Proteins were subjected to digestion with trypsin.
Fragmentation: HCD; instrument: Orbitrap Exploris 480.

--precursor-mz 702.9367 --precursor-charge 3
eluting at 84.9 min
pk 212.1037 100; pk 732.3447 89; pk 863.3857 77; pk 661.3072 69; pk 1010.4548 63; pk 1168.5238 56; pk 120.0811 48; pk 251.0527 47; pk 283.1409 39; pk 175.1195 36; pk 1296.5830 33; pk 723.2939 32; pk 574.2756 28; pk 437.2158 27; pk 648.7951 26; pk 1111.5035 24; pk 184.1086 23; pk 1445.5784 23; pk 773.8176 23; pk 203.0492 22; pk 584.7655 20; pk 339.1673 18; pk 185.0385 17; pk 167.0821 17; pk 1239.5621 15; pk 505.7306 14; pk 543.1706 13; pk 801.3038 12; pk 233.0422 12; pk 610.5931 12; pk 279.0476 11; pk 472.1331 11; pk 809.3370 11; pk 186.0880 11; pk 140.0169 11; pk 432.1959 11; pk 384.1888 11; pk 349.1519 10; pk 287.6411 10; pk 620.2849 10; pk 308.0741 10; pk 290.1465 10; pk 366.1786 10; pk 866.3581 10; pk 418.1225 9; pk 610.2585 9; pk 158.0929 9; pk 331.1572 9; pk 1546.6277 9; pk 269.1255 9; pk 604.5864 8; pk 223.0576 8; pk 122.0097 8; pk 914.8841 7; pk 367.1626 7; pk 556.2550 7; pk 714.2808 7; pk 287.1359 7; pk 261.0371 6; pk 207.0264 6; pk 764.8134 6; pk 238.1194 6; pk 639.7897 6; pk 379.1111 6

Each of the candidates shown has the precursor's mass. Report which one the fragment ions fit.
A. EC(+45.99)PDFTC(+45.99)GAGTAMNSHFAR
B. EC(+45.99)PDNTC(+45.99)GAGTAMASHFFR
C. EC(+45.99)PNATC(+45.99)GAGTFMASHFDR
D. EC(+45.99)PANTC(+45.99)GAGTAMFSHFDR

Candidate C. A count of matched b and y ions gives 5 for A, 4 for B, 28 for C and 24 for D.

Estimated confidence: firm
Ion assignments: 175.1195 -> y1; 290.1465 -> y2; 437.2158 -> y3; 574.2756 -> y4; 287.6411 -> y4++; 661.3072 -> y5; 331.1572 -> y5++; 732.3447 -> y6; 863.3857 -> y7; 432.1959 -> y7++; 1010.4548 -> y8; 505.7306 -> y8++; 1111.5035 -> y9; 556.2550 -> y9++; 1168.5238 -> y10; 584.7655 -> y10++; 1239.5621 -> y11; 620.2849 -> y11++; 1296.5830 -> y12; 648.7951 -> y12++; 1445.5784 -> y13; 723.2939 -> y13++; 1546.6277 -> y14; 773.8176 -> y14++; 809.3370 -> y15++; 866.3581 -> y16++; 914.8841 -> y17++; 610.2585 -> y17+++; 279.0476 -> b2; 158.0929 -> y1-NH3; 639.7897 -> y12-H2O++; 764.8134 -> y14-H2O++; 261.0371 -> b2-H2O; 472.1331 -> b4-H2O; 543.1706 -> b5-H2O; 251.0527 -> a2; 184.1086 -> PN-CO internal; 186.0880 -> NA internal; 207.0264 -> C(+45.99)G internal; 212.1037 -> PN internal; 269.1255 -> NAT-H2O internal; 283.1409 -> PNA internal; 287.1359 -> NAT internal; 308.0741 -> TC(+45.99)G internal; 379.1111 -> ATC(+45.99)G internal; 384.1888 -> PNAT internal; 120.0811 -> imm F; 610.5931 -> y17+++ 13C